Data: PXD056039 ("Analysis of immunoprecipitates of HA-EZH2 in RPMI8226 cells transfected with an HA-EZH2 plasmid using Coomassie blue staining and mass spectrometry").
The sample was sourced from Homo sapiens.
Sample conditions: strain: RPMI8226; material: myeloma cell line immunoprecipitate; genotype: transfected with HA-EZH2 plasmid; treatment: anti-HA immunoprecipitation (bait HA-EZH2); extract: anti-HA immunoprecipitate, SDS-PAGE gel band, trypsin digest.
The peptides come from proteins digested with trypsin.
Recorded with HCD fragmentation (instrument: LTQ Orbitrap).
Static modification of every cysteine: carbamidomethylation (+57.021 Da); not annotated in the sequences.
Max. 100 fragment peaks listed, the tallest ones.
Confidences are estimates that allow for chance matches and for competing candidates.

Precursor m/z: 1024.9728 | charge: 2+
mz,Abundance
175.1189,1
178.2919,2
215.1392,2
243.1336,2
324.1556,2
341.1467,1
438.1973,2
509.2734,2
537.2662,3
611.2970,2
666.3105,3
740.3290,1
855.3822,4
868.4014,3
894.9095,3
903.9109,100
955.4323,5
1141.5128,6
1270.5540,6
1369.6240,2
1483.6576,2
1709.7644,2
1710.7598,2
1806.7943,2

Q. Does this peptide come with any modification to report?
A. No, there is none to report.

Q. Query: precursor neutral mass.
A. The neutral mass is 2047.931 Da, from (m/z − 1.00728) × 2.

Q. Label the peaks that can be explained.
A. 175.1189 = y1; 215.1392 = a2; 243.1336 = b2; 324.1556 = EPP internal; 341.1467 = PEN internal; 438.1973 = PPEN internal; 537.2662 = PPENV internal; 611.2970 = y5; 666.3105 = PPENVE internal; 855.3822 = y15^2+; 868.4014 = y8; 894.9095 = y16-18^2+; 903.9109 = y16^2+; 955.4323 = y9; 1141.5128 = y10; 1270.5540 = y11; 1369.6240 = y12; 1483.6576 = y13; 1709.7644 = y15; 1710.7598 = y15 iso1; 1806.7943 = y16

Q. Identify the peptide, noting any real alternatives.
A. IEPPENVEWSGAEASMFR
Estimated probability: 0.99
Other contenders: none in contention